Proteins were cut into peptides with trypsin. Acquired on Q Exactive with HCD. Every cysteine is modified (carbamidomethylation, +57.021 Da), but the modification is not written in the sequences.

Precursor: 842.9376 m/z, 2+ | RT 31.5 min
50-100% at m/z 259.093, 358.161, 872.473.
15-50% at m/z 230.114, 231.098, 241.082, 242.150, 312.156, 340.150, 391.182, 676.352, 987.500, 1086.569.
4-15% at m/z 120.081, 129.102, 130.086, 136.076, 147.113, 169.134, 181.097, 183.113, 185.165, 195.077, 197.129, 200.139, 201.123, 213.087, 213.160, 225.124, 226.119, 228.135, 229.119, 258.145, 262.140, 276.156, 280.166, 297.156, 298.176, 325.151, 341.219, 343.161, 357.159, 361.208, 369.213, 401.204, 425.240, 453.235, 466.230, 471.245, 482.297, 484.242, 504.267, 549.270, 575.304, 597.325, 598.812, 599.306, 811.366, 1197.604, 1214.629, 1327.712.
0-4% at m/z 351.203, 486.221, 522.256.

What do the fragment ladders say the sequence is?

The precursor has m/z 842.9376 and charge 2+, which gives a neutral mass of 1683.861 Da.

The y series goes from the C-terminus, and its starting value is water plus a proton (19.018):
y1 147.113: +128.095 = K
y2 276.156: +129.043 = E
y3 391.182: +115.026 = D
y4 504.267: +113.085 = L/I
y5 575.304: +71.037 = A
y6 676.352: +101.048 = T
y8 872.473: +196.121 = a mass that would fit P + V
y9 987.500: +115.027 = D
y10 1086.569: +99.069 = V
y11 1214.629: +128.060 = Q
y12 1327.712: +113.083 = L/I
The whole peptide (MH+) lies 357.16 above the last y ion, matching an unassigned stretch

The b-ion series, read from the N-terminus, with a start of 1.007 (one proton):
b2 259.093: +258.086 = maybe E + E
b3 358.161: +99.068 = V
b4 471.245: +113.084 = L/I
b5 599.306: +128.061 = Q

The steps fix (258.086 Da)VLQVD(196.121 Da)TALDEK, where a mass stands for residues that they leave open. Each L may be isoleucine.

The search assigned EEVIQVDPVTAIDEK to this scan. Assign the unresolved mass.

The gap of 258.086 is EE, calculated 258.085.
The gap of 196.121 is PV, calculated 196.121.
The peptide's calculated mass is 1683.857 Da.

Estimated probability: 99%
Peak annotations:
y1-H2O	129.102
y1-NH3	130.086
y1	147.113
internal PV-CO	169.134
internal VT-H2O	183.113
internal VI-CO	185.165
internal PV	197.129
internal QV-CO	200.139
internal VT	201.123
internal DP	213.087
internal VI	213.160
internal QV	228.135
internal EV	229.119
a2	231.098
b2-H2O	241.082
internal IQ	242.150
y2-H2O	258.145
b2	259.093
y2	276.156
internal PVT-H2O	280.166
internal PVT	298.176
internal VDP	312.156
b3-H2O	340.150
internal VIQ	341.219
internal QVD	343.161
b3	358.161
internal PVTA	369.213
y3	391.182
internal TAID	401.204
b4-H2O	453.235
b4	471.245
internal PVTAI	482.297
y4	504.267
y5	575.304
internal PVTAID	597.325
y11-H2O 2+	598.812
b5	599.306
y6	676.352
y8	872.473
y9	987.500
y10	1086.569
y11-NH3	1197.604
y11	1214.629
y12	1327.712